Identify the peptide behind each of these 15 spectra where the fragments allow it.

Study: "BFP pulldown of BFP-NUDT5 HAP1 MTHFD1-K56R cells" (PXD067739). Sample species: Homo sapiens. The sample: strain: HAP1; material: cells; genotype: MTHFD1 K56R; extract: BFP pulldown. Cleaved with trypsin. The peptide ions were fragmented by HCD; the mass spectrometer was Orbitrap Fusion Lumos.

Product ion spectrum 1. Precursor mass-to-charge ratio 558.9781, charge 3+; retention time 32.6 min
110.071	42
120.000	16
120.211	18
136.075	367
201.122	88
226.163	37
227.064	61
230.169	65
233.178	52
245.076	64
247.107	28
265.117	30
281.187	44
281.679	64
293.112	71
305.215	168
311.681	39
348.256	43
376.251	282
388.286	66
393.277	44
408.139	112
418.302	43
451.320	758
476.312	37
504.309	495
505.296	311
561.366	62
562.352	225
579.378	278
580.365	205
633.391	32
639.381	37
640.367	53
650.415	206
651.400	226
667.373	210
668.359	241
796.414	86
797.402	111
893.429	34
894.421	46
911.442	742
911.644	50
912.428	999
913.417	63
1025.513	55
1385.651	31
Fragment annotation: y1 451.320; y1^2 226.163; y2 579.378; y3 650.415; b1 376.251; b2 505.296; b3 668.359; b4 797.402; b5 912.428; b6 1025.513; y2-H2O 561.366; y2-NH3 562.352; y2-NH3^2 281.679; y3-NH3 633.391; b5-H2O 894.421; a1 348.256; a3 640.367; internal ED-H2O 227.064; internal ED 245.076; internal Q[Deamidated]Y-CO 265.117; internal Q[Deamidated]Y 293.112; internal YED 408.139; imm(Y) 136.075; cleaved tag 305.215
Candidates:
* [TMTpro]-AQ[Deamidated]YEDIAQK[TMTpro] (fairly high, 85%)
Elemental formula: C62[13C]14H121N13[15N]4O24
Precursor error: +0.2 ppm
Intensity explained: 63%
Source protein: Keratin, type II cytoskeletal 1 (KRT1, P04264)
Organism: Homo sapiens
Order taken from the database: none

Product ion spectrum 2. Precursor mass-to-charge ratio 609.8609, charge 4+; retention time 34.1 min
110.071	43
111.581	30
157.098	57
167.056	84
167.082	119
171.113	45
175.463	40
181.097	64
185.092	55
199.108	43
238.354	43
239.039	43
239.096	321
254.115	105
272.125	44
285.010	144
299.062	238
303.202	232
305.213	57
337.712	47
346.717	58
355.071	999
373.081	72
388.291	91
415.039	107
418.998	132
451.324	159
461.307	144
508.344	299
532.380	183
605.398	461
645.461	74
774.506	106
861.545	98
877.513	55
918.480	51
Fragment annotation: y1 451.324; y2 508.344; y3 605.398; y3^2 303.202; y4^2 346.717; b2 532.380; b3 645.461; b4 774.506; b5 861.545; y4-H2O^2 337.712; internal PSS-H2O 254.115; internal PSS 272.125; cleaved tag 305.213
Candidates:
* VK[TMTpro]LESPTVSTLTPSSPGK[TMTpro] (fairly high, 90%)
Elemental formula: C96[13C]14H188N22[15N]4O34
Precursor error: +0.5 ppm
Intensity explained: 39%
Source protein: Pyrroline-5-carboxylate reductase 2 (PYCR2, Q96C36)
Organism: Homo sapiens
Order taken from the database: V1-K2, P6-S14

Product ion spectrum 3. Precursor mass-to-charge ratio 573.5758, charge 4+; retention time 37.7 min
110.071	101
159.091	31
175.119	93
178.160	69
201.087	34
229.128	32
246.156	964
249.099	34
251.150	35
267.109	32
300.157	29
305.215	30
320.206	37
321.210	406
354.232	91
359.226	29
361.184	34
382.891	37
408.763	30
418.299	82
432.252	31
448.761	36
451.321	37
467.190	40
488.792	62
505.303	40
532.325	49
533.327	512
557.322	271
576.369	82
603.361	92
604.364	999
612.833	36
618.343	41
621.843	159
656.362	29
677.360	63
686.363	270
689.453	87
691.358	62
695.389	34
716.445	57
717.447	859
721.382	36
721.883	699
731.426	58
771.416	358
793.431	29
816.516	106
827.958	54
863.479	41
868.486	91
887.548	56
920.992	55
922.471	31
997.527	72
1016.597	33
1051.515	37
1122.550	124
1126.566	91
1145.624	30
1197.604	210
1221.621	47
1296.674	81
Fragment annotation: -
Candidates: not identified

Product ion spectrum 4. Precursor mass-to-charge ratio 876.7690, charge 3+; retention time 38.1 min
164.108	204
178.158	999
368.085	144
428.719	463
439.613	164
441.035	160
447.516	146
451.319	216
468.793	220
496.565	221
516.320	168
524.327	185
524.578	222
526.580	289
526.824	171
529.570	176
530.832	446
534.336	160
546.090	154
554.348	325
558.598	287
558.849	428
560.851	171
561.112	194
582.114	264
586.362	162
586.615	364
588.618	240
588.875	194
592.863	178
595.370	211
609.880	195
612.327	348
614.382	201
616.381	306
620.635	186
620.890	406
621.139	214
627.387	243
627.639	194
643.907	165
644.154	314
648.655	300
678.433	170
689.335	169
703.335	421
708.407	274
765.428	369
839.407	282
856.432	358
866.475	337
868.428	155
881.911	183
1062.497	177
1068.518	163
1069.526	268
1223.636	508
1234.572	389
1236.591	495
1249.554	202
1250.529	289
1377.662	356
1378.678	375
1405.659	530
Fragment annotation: -
Candidates: no confident match

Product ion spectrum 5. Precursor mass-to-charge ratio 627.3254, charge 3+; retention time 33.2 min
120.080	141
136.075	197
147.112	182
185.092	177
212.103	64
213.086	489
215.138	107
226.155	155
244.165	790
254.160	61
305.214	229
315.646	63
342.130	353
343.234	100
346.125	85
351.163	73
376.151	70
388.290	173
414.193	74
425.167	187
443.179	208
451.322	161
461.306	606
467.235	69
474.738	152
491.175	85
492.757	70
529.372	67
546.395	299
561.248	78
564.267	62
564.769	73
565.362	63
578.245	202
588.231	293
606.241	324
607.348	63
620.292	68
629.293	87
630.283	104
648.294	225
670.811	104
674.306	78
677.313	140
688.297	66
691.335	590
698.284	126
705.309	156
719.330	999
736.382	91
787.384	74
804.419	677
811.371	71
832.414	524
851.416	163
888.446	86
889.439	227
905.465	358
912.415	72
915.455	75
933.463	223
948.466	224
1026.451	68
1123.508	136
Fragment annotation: -
Candidates: not identified

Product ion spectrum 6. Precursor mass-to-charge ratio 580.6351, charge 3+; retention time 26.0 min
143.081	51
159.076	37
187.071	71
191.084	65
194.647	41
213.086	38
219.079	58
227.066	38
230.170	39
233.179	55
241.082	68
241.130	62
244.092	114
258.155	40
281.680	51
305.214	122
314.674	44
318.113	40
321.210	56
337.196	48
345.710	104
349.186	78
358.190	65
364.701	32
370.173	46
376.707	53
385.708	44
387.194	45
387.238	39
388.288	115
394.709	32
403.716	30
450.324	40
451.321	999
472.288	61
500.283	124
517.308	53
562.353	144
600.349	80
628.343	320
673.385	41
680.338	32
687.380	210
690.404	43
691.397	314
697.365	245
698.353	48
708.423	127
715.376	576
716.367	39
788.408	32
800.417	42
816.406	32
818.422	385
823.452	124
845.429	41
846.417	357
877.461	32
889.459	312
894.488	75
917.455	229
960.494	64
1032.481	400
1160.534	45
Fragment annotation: y1 451.321; y3 708.423; y4 823.452; y5 894.488; b2 258.155; b4 500.283; b5 628.343; b5^2 314.674; b6 715.376; b6^2 358.190; b7 846.417; b8 917.455; b9 1032.481; b10 1160.534; y2-H2O 562.353; y2-H2O^2 281.680; y3-NH3 691.397; y3-H2O^2 345.710; y4-NH3^2 403.716; y5-NH3 877.461; b2-NH3 241.130; b3-NH3 370.173; b6-H2O 697.365; b6-NH3 698.353; b6-H2O^2 349.186; a4 472.288; a5 600.349; a6 687.380; a7 818.422; a8 889.459; internal AD-CO 159.076; internal AD 187.071; internal SM-CO 191.084; internal SM 219.079; internal DQ 244.092; internal MAD 318.113; cleaved tag 305.214
Candidates:
* TRELQSMADQEK[TMTpro] (high, 99%)
Elemental formula: C65[13C]7H123N19[15N]2O26S
Precursor error: -0.6 ppm
Intensity explained: 83%
Source protein: Pyrroline-5-carboxylate reductase 2 (PYCR2, Q96C36)
Organism: Homo sapiens
Order taken from the database: T1-R2, E3-L4

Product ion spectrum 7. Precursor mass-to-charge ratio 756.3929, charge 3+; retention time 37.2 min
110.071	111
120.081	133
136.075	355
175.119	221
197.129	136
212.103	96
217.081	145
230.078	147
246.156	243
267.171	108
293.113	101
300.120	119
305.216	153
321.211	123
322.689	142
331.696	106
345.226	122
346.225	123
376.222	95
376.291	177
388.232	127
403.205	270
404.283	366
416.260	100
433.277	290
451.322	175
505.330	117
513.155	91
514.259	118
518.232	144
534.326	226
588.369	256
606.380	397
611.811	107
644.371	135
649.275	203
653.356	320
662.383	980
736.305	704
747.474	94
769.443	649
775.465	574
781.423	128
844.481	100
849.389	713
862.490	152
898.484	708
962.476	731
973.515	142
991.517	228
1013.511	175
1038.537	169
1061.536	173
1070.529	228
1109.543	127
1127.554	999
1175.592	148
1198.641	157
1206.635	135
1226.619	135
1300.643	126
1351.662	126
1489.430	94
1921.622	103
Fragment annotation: y1 175.119; y3 403.205; y4 518.232; y5 649.275; y6 736.305; y7 849.389; y8 962.476; y9 1061.536; y10 1175.592; b1 433.277; b2 534.326; b3 662.383; b4 775.465; b5 862.490; b8 1206.635; b3-H2O 644.371; b5-H2O 844.481; b6-H2O 973.515; a4 747.474; cleaved tag 305.216
Candidates:
* [TMTpro]-QTQISETNVILSMDNNR (high, 99%)
Elemental formula: C87[13C]7H160N26[15N]2O34S
Precursor error: +0.9 ppm
Intensity explained: 41%
Source protein: Keratin, type II cytoskeletal 1 (KRT1, P04264)
Organism: Homo sapiens
Order taken from the database: E6-T7

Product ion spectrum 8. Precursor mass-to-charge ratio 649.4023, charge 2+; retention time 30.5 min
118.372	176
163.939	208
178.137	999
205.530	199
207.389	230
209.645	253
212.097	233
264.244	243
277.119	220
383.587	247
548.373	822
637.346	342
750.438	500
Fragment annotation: y2 548.373; b4 637.346; b5 750.438
Candidates:
* [TMTpro]-GSTSIPK[TMTpro] (very low, 30%)

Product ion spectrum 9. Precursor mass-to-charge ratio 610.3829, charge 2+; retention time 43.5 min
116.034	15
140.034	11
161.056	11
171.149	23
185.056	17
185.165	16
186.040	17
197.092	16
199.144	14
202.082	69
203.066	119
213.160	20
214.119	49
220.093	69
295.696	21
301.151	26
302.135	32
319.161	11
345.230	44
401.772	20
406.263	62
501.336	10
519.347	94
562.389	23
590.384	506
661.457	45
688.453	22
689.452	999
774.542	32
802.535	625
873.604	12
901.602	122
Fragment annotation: b1 406.263; b2 519.347; b3 590.384; b4 689.452; y2-H2O 199.144; b2-H2O 501.336; a3 562.389; a4 661.457
Candidates:
* [TMTpro]-TLAVSGLGVV (low, 40%)

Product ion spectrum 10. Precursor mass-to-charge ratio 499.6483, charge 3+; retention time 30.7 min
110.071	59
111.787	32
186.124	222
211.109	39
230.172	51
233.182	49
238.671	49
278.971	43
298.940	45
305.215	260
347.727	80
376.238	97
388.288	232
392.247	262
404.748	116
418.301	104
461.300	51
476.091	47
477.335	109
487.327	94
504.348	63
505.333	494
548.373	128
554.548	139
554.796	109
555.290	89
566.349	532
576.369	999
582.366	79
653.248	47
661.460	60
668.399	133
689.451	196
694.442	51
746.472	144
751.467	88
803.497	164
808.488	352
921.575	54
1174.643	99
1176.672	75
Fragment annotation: b1 392.247; b2 505.333; b4 751.467; b2-H2O 487.327; a2 477.335; imm(H) 110.071; cleaved tag 305.215
Candidates:
* [TMTpro]-SIVFHRK[TMTpro] via the M+2 peak (low, 50%)

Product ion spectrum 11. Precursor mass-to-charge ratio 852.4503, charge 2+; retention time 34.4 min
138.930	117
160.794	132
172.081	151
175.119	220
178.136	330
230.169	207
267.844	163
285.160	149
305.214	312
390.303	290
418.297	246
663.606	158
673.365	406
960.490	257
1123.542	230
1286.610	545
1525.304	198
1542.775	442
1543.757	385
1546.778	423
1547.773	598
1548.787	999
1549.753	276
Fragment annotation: y1 175.119; y6 673.365; y9 960.490; y10 1123.542; y11 1286.610; b1 418.297; a1 390.303; cleaved tag 305.214
Candidates:
* [TMTpro]-IYYGTEAQIGER (fairly high, 90%)
Elemental formula: C70[13C]7H119N17[15N]2O24
Precursor error: +0.6 ppm
Intensity explained: 35%
Source protein: Protein-glutamine gamma-glutamyltransferase K (TGM1, P22735)
Organism: Homo sapiens
Order taken from the database: G4-E6, A7-E11

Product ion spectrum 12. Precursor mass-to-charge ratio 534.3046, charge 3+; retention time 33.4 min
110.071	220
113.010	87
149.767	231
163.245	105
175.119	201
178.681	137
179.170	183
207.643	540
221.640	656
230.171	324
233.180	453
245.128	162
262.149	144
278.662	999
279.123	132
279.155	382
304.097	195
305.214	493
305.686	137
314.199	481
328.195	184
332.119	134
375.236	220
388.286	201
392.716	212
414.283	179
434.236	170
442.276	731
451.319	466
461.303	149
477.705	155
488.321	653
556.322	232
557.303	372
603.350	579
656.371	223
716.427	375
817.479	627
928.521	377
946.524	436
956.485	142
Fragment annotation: y1 175.119; y2 262.149; y3 375.236; y4 488.321; y5 603.350; y6 716.427; y7 817.479; y8 946.524; b1 442.276; b1^2 221.640; b2 556.322; b2^2 278.662; b3^2 328.195; b4^2 392.716; b7^2 557.303; y2-NH3 245.128; y8-H2O 928.521; b5-H2O^2 434.236; a1 414.283; imm(H) 110.071; cleaved tag 305.214
Candidates:
* [TMTpro]-HNVQ[Deamidated]TLDIISR (medium, 80%)
* [TMTpro]-HN[Deamidated]VQTLDIISR (very low, 20%)
Too few site-determining ions to place the modification firmly.
Source protein: Amidophosphoribosyltransferase (PPAT, Q06203)
Organism: Homo sapiens

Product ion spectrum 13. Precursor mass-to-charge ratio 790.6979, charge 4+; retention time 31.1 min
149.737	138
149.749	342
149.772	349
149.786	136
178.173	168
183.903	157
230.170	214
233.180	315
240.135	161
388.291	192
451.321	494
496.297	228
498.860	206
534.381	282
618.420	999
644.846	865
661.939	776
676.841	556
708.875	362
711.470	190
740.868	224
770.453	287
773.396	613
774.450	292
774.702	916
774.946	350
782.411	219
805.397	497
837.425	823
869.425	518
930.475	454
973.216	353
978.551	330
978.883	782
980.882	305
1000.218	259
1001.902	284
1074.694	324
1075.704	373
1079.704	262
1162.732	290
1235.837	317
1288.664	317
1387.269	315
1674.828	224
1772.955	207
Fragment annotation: y1 451.321; y3^2 498.860; y4^2 534.381; y6 1235.837; y6^2 618.420; y7^2 661.939; y8^2 711.470; b9^2 676.841; b10^2 740.868; b11^2 805.397; b12^2 869.425; p-CH4SO^4 774.450; internal PAA 240.135; p-CH4SO^4 isotope 774.702; p-CH4SO^4 2nd isotope 774.946
Candidates:
* [TMTpro]-TRELQSM[Oxidation]ADQEQVSPAAIK[TMTpro]K[TMTpro] via the M+1 peak (fairly high, 90%)
Elemental formula: C117[13C]21H235N31[15N]6O43S
Intensity explained: 39%
Source protein: Pyrroline-5-carboxylate reductase 1, mitochondrial (PYCR1, P32322)
Organism: Homo sapiens
Order taken from the database: T1-D9, P15-A16, I18-K19

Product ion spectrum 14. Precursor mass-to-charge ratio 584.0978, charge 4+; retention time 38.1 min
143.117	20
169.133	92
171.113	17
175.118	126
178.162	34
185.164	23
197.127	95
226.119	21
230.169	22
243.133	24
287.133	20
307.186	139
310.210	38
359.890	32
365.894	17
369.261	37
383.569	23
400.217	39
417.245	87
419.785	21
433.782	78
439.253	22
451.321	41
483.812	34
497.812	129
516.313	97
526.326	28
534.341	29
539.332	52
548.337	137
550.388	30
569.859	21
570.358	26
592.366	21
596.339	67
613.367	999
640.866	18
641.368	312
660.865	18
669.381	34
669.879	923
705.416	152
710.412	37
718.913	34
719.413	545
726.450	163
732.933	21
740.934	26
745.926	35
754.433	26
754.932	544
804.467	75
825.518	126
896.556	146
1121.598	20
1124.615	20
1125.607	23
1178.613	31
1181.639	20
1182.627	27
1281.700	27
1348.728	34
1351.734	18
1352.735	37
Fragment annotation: y1 175.118; y3 417.245; y4 516.313; y5 613.367; y5^2 307.186; y6 726.450; y7 825.518; y8 896.556; b1^2 369.261; b2^2 433.782; b3^2 497.812; b4^2 548.337; b6^2 641.368; b7^2 669.879; b8^2 719.413; b9^2 754.932; b10^2 804.467; y2-NH3 287.133; y3-NH3 400.217; y5-NH3 596.339; b4-H2O^2 539.332; b8-H2O^2 710.412; b9-H2O^2 745.926; internal VA-CO 143.117; internal PV-CO 169.133; internal VA 171.113; internal PV 197.127; internal LQ[Deamidated] 243.133; internal VIP 310.210; internal PVLQ[Deamidated] 439.253
Candidates:
* [TMTpro]-K[TMTpro]EQTADGVAVIPVLQ[Deamidated]R (high, 99%)
Elemental formula: C91[13C]14H179N23[15N]4O31
Precursor error: +0.4 ppm
Intensity explained: 84%
Source protein: ADP-sugar pyrophosphatase (NUDT5, Q9UKK9)
Organism: Homo sapiens
Order taken from the database: A5-D6, L14-Q15

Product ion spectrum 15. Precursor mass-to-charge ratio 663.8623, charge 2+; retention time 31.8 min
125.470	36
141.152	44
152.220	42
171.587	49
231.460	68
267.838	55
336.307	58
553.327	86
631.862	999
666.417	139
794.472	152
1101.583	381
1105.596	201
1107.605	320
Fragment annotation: b2 553.327; b3 666.417; b4 794.472; p-CH4SO^2 631.862
Candidates:
* [TMTpro]-TFIQPNM[Oxidation]R (medium, 65%)
* [TMTpro]-TFIQP[Oxidation]NMR (very low, 5%)
Too few site-determining ions to place the modification firmly.